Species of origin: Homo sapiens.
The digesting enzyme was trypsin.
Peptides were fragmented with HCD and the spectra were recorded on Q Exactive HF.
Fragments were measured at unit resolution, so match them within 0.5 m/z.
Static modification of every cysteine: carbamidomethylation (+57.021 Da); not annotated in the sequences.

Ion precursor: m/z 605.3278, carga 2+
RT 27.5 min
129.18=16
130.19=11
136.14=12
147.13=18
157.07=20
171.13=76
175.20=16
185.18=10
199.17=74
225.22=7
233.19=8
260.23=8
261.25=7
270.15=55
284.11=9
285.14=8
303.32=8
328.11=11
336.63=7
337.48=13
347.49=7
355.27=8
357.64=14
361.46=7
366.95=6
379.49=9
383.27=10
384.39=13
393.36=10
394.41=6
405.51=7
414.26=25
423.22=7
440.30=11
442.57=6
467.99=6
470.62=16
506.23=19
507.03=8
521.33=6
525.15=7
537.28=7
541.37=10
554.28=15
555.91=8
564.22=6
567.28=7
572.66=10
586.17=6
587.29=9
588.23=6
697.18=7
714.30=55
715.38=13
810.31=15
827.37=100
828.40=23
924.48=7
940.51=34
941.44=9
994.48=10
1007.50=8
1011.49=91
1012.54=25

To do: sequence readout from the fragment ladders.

Converting the precursor at m/z 605.3278 (2+) to neutral mass gives 1208.641 Da.

y fragments, read from the C-terminus, starting with one water and one proton (19.018):
y1 175.20: +156.18 = R
y2 303.32: +128.12 = K/Q
y3 440.30: +136.98 = H
y4 554.28: +113.98 = N
y5 714.30: +160.02 = C(+57.02)
y6 827.37: +113.07 = L/I
y7 940.51: +113.14 = L/I
y8 1011.49: +70.98 = A
Step from the final y ion to the whole peptide (MH+): 198.16 = a gap that fits P + T, or V + V (order open)

We read the b series from the N-terminus, starting from a proton (1.007):
b2 199.17: +198.16 = a gap that fits P + T, or V + V (order open)
b3 270.15: +70.98 = A
b4 383.27: +113.12 = L/I

What the steps support is [198.16 Da]ALLCNH(K/Q)R; they leave the rest open. I and L are not distinguished.

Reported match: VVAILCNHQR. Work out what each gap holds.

- VV: calculated 198.137, observed 198.16
Whole peptide: calculated 1208.645 Da, measured 1208.641.

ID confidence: confident
Assigned peaks:
y1-H2O 157.07
a2 171.13
y1 175.20
b2 199.17
b3 270.15
y2 303.32
a4 355.27
y5²⁺ 357.64
b4 383.27
y6²⁺ 414.26
y3-NH3 423.22
y3 440.30
y8²⁺ 506.23
y4-NH3 537.28
y4 554.28
y9²⁺ 555.91
y5 714.30
y5+i 715.38
y6 827.37
y6+i 828.40
y7 940.51
y7+i 941.44
y8-NH3 994.48
a9 1007.50
y8 1011.49
y8+i 1012.54